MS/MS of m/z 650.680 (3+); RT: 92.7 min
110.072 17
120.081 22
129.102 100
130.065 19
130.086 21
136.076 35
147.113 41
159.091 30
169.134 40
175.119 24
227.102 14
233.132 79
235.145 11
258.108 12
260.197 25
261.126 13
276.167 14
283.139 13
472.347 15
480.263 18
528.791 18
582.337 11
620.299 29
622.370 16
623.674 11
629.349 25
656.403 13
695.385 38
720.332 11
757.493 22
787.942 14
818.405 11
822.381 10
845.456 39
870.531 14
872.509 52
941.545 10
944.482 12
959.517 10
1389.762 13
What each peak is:
129.102	y1-18
130.086	y1-17
136.076	Imm-Y
147.113	y1
227.102	PE internal
233.132	a2
260.197	y2
261.126	b2
472.347	y4
582.337	y10^2
629.349	p-64^3
695.385	y12^2
787.942	y14^2
845.456	y15^2
872.509	y8
1389.762	y12
Rank 1: M(+15.99)IDGKPEYKN(+0.98)GLDVLLK (very strong, 98%)
Mods: oxidation on M1 and deamidation on N10
Matched intensity: 57%
Backbone bonds with an ion: 8 of 16
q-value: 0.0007
Protein match: Mitochondrial 2-oxoglutarate/malate carrier protein (Slc25a11, Q9CR62)
Organism: Mus musculus
Observed mass: 1949.018 Da
Order not fixed by the main ion series: M1-I2, G4-K5, P6-E7, Y8-K9, N10-D13, V14-L15

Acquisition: Sample origin: Mus musculus. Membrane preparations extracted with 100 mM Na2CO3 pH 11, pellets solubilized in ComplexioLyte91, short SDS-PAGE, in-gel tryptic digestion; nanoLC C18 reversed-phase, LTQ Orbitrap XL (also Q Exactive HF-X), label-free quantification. Conditions of this sample: genotype: wild type; material: heart; extract: integral membrane fraction (carbonate-extracted); time: adult. Proteins were proteolysed with trypsin.